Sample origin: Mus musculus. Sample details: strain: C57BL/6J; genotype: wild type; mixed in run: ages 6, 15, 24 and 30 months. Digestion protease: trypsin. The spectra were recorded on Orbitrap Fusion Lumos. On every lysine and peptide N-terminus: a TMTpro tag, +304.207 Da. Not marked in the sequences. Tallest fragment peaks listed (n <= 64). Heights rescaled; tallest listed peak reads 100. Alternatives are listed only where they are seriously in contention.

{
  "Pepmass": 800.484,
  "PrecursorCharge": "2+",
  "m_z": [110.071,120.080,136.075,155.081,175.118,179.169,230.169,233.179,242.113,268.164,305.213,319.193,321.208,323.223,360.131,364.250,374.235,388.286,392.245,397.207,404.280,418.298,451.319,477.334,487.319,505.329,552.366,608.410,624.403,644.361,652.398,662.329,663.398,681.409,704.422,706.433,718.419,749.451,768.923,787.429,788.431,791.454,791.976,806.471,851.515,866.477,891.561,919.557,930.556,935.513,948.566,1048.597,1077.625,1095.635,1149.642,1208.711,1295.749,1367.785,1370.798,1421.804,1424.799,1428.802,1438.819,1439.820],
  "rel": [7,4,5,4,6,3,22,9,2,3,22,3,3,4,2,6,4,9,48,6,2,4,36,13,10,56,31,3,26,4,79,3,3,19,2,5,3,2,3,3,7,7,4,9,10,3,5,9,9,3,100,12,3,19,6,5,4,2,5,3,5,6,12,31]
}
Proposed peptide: SLFPGLETK
Certainty: 0.99
Modified residues: only the fixed ones; Chemical formula: C62[13C]14H124N12[15N]4O20; Calculated mass: 1598.9529 Da; Bond coverage: 8 of 8; Organism: Mus musculus; Measured neutral mass: 1598.953 Da
Matched peaks: 948.566 -> y6, 652.398 -> b3, 505.329 -> b2, 392.245 -> b1, 451.319 -> y1, 552.366 -> y2, 624.403 -> a3, 305.213 -> tag ion, 1095.635 -> y7, 681.409 -> y3, 477.334 -> a2, 1048.597 -> b7, 851.515 -> y5, 487.319 -> b2-H2O, 806.471 -> b5, 919.557 -> b6, 930.556 -> y6-H2O, 364.250 -> a1, 1149.642 -> b8, 397.207 -> int(PGLE), 891.561 -> a6, 1208.711 -> y8, 791.976 -> precursor-NH3++, 155.081 -> int(PG), 120.080 -> F immonium, 268.164 -> int(PGL), 663.398 -> y3-H2O, 1077.625 -> y7-H2O, 749.451 -> b4